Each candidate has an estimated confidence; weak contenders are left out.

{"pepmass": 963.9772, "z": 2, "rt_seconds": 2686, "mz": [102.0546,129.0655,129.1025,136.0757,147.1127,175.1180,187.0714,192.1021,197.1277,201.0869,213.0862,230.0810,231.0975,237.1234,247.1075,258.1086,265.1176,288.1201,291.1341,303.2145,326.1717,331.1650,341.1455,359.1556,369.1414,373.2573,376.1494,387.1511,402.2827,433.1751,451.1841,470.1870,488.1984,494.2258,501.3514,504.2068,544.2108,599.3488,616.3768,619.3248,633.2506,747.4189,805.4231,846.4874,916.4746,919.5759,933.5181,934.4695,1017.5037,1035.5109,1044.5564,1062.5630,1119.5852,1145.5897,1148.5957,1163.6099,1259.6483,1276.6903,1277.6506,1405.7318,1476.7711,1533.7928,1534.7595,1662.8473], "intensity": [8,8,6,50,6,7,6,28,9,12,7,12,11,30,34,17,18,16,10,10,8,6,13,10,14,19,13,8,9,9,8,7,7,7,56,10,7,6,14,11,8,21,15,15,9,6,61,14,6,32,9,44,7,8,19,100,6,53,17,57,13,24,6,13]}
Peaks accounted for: y10 at 1163.6099; y8 at 933.5181; y12 at 1405.7318; y4 at 501.3514; y11 at 1276.6903; Imm-Y at 136.0757; y9 at 1062.5630; b2-H2O at 247.1075; a2 at 237.1234; y14 at 1533.7928; y6 at 747.4189; b2 at 265.1176; EGA internal at 258.1086; TEG internal at 288.1201; y7 at 846.4874; y5 at 616.3768; y15 at 1662.8473; y13 at 1476.7711; b3-H2O at 376.1494; AE internal at 201.0869; TE internal at 231.0975; TEGA internal at 359.1556; b5-H2O at 504.2068; y2 at 303.2145; b4-H2O at 433.1751; y9-H2O at 1044.5564; y3 at 402.2827; b6-H2O at 633.2506; y10-H2O at 1145.5897; EGAE internal at 387.1511; b4 at 451.1841; GA internal at 129.0655; Imm-E at 102.0546; TE-H2O internal at 213.0862; EG internal at 187.0714; y5-NH3 at 599.3488; y1 at 147.1127; y1-H2O at 129.1025
Top candidate: YTEGAELTESVMDVVRK
Confidence in the match: 0.99
Mods: none | Formula: C82H135N21O30S | Calculated mass: 1925.9404 Da | Precursor mass error: -0.3 ppm | Backbone bonds with an ion: 15 of 16 | Neutral mass: 1925.940 Da | Order not fixed by the main ion series: Y1-T2

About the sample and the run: Experimental condition: run type: standard. Peptides were fragmented with HCD. Origin: chemical peptide synthesis.